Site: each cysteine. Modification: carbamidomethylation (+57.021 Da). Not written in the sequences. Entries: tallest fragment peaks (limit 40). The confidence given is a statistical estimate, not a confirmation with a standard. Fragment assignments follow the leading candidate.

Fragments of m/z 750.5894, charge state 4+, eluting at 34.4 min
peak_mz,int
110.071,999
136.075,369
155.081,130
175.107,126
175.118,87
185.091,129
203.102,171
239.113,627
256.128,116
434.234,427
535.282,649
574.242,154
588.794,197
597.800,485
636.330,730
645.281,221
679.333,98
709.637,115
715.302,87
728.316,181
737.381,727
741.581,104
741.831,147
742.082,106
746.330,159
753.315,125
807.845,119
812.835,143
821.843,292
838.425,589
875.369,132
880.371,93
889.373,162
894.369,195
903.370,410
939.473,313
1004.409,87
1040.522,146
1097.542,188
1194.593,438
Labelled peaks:
m/z 175.118: y1 +R
m/z 434.234: y4 +GTT
m/z 535.282: y5 +T
m/z 636.330: y6 +T
m/z 737.381: y7 +T
m/z 838.425: y8 +T
m/z 939.473: y9 +T
m/z 1040.522: y10 +T
m/z 1097.542: y11 +G
m/z 1194.593: y12 +P
m/z 597.800: y12++
m/z 679.333: y13++ +Y
m/z 239.113: b2 +HT
m/z 574.242: b5 +FGM
m/z 645.281: b6 +A
m/z 746.330: b7 +T
m/z 875.369: b8 +E
m/z 1004.409: b9 +E
m/z 753.315: b13++
m/z 821.843: b14++ +H
m/z 903.370: b15++ +Y
m/z 588.794: y12-H2O++
m/z 728.316: b7-H2O
m/z 812.835: b14-H2O++
m/z 894.369: b15-H2O++
m/z 155.081: PG internal
m/z 175.107: TT-CO internal
m/z 185.091: TT-H2O internal
m/z 203.102: TT internal
m/z 256.128: PGT internal
m/z 110.071: imm H
m/z 136.075: imm Y
Best candidate: HTFGMATEEEDKEHYPGTTTTTTGTTR
ID confidence: 99%
Theoretical neutral mass: 2998.3251 Da | Precursor mass error: +1.1 ppm | Share of listed intensity explained: 91% | Bond coverage: 18 of 26 | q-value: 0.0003 | Order not fixed by the main ion series: H1-T2, F3-M5, E10-E13, G24-T26

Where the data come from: Conditions of this sample: organism: Brassica napus; material: rapeseed protein isolate; extract: alkaline extraction, acid precipitation, soluble at pH 7.2, ultrafiltration 3 kDa. The digest was prepared with trypsin. Instrument and fragmentation method: Orbitrap Exploris 480, HCD.